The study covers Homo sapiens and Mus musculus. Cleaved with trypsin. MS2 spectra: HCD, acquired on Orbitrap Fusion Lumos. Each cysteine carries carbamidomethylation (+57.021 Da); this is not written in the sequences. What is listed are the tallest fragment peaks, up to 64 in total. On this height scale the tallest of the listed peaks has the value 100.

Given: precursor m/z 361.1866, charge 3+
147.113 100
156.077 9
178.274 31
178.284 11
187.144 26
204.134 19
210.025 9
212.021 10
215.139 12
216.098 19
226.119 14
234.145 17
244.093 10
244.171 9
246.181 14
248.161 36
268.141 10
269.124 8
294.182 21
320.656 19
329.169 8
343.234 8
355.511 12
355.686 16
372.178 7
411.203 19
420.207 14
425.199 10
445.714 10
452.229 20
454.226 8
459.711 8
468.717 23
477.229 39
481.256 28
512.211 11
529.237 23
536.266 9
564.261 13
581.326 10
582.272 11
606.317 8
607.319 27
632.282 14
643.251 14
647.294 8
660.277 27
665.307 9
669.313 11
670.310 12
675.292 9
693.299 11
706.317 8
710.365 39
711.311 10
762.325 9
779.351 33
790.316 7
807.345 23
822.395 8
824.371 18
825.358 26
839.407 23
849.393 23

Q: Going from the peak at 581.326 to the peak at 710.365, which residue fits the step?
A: For a gap of 129.039, the match is glutamate (E), with residue mass 129.043.

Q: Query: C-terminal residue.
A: K, that is, lysine.

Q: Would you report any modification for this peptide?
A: No modifications to list.

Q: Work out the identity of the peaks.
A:
147.113 → y1
226.119 → b2-17
294.182 → y2
320.656 → b5-17^2+
329.169 → b5^2+
355.511 → prec-17^3+
355.686 → y5^2+
411.203 → y6-18^2+
420.207 → y6^2+
459.711 → b7-17^2+
468.717 → y7-17^2+
477.229 → y7^2+
529.237 → int(NEER)
564.261 → int(ERMF)
581.326 → y4
710.365 → y5
839.407 → y6

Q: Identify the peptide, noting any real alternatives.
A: KNEERMFK (prob. 0.99)